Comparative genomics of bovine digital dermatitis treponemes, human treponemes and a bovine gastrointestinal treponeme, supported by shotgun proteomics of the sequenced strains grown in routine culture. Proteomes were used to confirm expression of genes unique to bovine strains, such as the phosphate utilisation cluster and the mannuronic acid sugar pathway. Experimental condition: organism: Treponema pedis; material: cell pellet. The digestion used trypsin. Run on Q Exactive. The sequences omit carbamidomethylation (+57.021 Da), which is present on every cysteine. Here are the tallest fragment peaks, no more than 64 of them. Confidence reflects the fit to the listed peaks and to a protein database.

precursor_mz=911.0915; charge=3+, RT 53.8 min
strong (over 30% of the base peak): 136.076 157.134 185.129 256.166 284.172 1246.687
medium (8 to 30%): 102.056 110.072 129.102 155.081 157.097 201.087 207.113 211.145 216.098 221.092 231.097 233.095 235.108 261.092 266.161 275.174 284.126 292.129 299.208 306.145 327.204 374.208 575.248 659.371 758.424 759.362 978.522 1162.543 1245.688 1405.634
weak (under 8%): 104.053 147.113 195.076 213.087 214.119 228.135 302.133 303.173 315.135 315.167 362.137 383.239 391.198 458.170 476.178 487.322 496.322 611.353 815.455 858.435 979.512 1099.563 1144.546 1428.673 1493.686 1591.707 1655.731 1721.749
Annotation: {"102.056": "immonium E", "104.053": "immonium M", "110.072": "immonium H", "129.102": "y1-H2O+", "136.076": "immonium Y", "147.113": "y1+", "157.097": "GV internal", "157.134": "a2+", "185.129": "b2+", "201.087": "AE internal", "207.113": "AY-CO internal", "213.087": "ET-H2O internal", "221.092": "YG internal", "228.135": "GVA internal", "231.097": "ET internal", "235.108": "AY internal", "256.166": "b3+", "266.161": "y2-H2O+", "284.126": "AET-H2O internal", "284.172": "y2+", "292.129": "AYG internal", "299.208": "a4+", "302.133": "AET internal", "306.145": "AAY internal", "327.204": "b4+", "383.239": "y3+", "391.198": "AYGV internal", "496.322": "y4+", "611.353": "y5+", "758.424": "y6+", "1144.546": "y9-H2O+", "1162.543": "y9+", "1405.634": "y11+", "1428.673": "y12-CH4SO+", "1655.731": "y13+"}
Ranking: {"ALAAYGVAETEYSNEEQM[Oxidation]FDLVHK": 0.99}
Chemical formula: C120H179N29O42S; Calculated mass: 2730.2483 Da; Explained intensity: 66%; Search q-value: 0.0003; Source protein: Fructose-bisphosphate aldolase class 1 (fda, S5ZL84); Residues: 39-62; Order taken from the database: A1-L2, Y5-E11, Y12-S13, N14-E15, E16-M18
Apparently also in the isolation window: METNVPGIYGVGDVIQK, charge 2, m/z 910.47; its peaks: b2+ 261.092, b3+ 362.137, b4+ 476.178, y4+ 487.322, b5+ 575.248, y6+ 659.371, y9+ 978.522, y12+ 1245.688